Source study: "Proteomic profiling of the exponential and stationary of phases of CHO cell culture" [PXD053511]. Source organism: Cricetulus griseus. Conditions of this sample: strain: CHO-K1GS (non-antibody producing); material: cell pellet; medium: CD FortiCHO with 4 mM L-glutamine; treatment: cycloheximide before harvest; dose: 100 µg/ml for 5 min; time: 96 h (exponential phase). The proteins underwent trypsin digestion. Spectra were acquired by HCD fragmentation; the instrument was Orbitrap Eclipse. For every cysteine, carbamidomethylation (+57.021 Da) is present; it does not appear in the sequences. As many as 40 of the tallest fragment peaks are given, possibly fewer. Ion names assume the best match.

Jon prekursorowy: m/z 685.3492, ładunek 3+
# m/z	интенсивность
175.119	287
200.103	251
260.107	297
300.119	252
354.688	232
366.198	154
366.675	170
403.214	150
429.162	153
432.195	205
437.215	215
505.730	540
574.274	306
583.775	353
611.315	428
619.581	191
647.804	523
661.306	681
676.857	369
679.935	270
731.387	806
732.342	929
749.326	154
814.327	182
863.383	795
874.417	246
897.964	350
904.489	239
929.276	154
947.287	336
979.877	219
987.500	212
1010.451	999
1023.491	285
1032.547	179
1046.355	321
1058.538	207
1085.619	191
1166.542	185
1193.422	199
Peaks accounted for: [(260.107, "b2"), (897.964, "y16²⁺"), (1085.619, "y10")]
Candidate peptides:
- VCIESEHNPDTLLATLNK - tentative, 60%
- another sequence or form - tentative, 40%
Precursor neutral mass: 2053.026 Da